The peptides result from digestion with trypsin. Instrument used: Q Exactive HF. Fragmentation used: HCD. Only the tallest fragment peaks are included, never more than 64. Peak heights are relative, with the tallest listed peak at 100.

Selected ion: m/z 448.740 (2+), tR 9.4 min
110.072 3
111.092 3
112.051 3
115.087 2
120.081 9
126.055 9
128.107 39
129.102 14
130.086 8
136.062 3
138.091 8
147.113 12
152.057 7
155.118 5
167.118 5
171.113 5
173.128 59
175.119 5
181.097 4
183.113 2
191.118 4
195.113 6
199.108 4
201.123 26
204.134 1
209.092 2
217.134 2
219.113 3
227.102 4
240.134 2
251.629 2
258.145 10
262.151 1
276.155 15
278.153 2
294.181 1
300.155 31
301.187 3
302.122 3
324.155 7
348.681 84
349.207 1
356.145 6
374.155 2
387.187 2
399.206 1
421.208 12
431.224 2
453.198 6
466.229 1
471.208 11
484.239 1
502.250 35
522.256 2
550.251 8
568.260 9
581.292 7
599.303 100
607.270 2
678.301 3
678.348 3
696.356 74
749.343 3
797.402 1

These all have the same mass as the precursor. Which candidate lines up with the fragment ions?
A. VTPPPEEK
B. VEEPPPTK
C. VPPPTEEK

A

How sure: 99%
Peak labels: y5 at 599.303, y6²⁺ at 348.681, y6 at 696.356, a2 at 173.128, y4 at 502.250, y5²⁺ at 300.155, b2 at 201.123, y2 at 276.155, y1-H2O at 129.102, internal PPPE at 421.208, y1 at 147.113, y2-H2O at 258.145, internal PPPEE at 550.251, y1-NH3 at 130.086, y5-H2O at 581.292, internal PPE at 324.155, internal PEE at 356.145, internal PP at 195.113, internal PPEE at 453.198, internal PP-CO at 167.118, internal TP-CO at 171.113, internal PE at 227.102, internal TP at 199.108, internal TP-H2O at 181.097, y6-H2O at 678.348, internal PE-H2O at 209.092, y3-H2O at 387.187, y4²⁺ at 251.629, b2-H2O at 183.113, y4-H2O at 484.239, y7²⁺ at 399.206, y7 at 797.402